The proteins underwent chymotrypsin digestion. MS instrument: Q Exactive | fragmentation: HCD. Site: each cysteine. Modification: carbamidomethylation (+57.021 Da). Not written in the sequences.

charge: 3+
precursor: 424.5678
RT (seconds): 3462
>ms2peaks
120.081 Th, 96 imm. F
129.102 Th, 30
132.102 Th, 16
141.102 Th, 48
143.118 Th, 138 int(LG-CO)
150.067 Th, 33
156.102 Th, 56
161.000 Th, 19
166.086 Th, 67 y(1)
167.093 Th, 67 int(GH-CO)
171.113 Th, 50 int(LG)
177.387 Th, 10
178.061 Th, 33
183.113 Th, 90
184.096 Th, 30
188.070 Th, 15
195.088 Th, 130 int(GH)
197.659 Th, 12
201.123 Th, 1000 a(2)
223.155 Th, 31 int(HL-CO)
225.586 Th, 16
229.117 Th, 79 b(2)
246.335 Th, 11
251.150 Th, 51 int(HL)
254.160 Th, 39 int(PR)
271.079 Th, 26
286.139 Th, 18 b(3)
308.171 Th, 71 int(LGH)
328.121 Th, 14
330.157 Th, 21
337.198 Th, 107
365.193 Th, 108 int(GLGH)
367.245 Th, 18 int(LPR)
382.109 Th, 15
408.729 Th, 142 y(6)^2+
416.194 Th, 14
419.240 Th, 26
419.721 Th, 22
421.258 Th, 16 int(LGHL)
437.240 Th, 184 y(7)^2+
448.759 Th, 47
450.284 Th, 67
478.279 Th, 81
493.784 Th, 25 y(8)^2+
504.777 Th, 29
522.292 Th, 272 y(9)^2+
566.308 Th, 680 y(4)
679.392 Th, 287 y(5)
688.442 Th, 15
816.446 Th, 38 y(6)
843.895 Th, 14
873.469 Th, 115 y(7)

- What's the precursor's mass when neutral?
  In daltons, 1270.682, from (m/z − 1.00728) × 3.

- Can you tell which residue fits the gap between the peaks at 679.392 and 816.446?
  With a residue mass of 137.059, histidine (H) matches the gap of 137.054.

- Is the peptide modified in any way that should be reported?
  No modifications to list.

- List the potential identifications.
  DLGLGHLPRFF (very high)